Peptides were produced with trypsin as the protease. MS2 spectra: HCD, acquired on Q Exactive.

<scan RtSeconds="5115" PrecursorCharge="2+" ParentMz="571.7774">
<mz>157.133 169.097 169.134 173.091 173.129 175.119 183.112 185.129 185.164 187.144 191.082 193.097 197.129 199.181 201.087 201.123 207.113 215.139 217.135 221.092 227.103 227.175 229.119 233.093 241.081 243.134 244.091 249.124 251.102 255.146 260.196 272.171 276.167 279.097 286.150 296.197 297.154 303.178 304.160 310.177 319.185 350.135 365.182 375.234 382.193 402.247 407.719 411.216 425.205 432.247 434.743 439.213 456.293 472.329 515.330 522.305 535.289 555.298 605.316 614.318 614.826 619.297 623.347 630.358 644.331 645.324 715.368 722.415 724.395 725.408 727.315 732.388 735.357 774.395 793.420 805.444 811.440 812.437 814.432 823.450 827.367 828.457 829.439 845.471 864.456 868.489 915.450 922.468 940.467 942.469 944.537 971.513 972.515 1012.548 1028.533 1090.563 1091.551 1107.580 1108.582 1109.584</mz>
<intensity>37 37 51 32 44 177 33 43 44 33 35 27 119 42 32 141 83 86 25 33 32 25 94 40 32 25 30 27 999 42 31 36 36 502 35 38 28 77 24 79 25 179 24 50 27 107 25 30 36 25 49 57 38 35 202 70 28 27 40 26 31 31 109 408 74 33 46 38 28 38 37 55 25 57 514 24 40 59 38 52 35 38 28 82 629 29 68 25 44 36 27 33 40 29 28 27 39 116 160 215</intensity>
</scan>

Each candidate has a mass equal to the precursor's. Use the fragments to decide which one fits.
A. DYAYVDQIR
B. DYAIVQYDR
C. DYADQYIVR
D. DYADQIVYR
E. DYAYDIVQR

Answer: E
Matching the b and y ions to the spectrum gives 6 for A, 5 for B, 5 for C, 5 for D and 9 for E.

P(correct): 99%
Assignments: a2+ = 251.102; y7+ = 864.456; y6+ = 793.420; b2+ = 279.097; y5+ = 630.358; y4+ = 515.330; b3+ = 350.135; y1+ = 175.119; internal DI-CO = 201.123; y3+ = 402.247; internal DI = 229.119; y2+ = 303.178; y2-NH3+ = 286.150
Looks chimeric with: YGMIHPAQSTTFTVR, 3+, precursor 570.29. Ions: b2+ = 221.092; y3+ = 375.234; y4+ = 522.305; y5+ = 623.347; y6+ = 724.395; y10+ = 1107.580